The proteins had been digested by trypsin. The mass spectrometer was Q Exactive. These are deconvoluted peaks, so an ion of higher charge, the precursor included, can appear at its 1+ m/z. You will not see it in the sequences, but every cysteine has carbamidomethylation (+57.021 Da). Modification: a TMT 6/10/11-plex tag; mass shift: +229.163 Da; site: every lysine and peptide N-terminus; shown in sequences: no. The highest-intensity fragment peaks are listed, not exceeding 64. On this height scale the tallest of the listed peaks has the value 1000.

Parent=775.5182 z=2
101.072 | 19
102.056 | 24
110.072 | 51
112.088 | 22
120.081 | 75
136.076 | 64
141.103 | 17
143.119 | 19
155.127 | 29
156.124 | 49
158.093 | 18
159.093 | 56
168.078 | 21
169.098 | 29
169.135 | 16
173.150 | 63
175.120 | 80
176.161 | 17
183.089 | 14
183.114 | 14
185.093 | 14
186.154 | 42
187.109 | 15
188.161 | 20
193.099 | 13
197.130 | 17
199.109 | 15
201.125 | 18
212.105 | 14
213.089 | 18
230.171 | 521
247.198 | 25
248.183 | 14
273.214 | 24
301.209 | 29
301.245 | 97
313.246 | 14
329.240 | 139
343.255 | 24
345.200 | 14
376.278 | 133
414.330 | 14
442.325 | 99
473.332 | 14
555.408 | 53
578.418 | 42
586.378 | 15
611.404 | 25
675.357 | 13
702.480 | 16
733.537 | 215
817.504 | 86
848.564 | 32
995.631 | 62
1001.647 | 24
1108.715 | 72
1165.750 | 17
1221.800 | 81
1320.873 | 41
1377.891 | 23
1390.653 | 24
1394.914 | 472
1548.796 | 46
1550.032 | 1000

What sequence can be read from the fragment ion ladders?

The neutral mass of the precursor (m/z 775.5182, 2+) is 1549.022 Da.

With water plus a proton (19.018) as the starting point, the y ladder from the C-terminus reads:
y1 376.278: +357.260 = K(+229.16)
y2 733.537: +357.259 = K(+229.16)
y3 848.564: +115.027 = D
y4 995.631: +147.067 = F
y5 1108.715: +113.084 = L/I
y6 1221.800: +113.085 = L/I
Last y ion to MH+: 328.23 = V with the terminal +229.16

Series: b; read from: N-terminus; start: a proton (1.007):
b1 329.240: +328.233 = V with the terminal +229.16
b2 442.325: +113.085 = L/I
b3 555.408: +113.083 = L/I
b4 702.480: +147.072 = F
b5 817.504: +115.024 = D
MH+ - H2O - last b ion: 714.51 = perhaps K(+229.16) + K(+229.16)

Peptide: VLLFDKK | calculated mass: 1549.021 Da. Caveat: nothing in these steps tells L from I.

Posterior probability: 0.99
Peak annotations: 120.081 (imm(F)) | 230.171 (tag ion) | 301.245 (a_1) | 329.240 (b_1) | 376.278 (y_1) | 414.330 (a_2) | 442.325 (b_2) | 555.408 (b_3) | 611.404 (y_6²⁺) | 702.480 (b_4) | 733.537 (y_2) | 817.504 (b_5) | 848.564 (y_3) | 995.631 (y_4) | 1108.715 (y_5) | 1221.800 (y_6) | 1550.032 (precursor)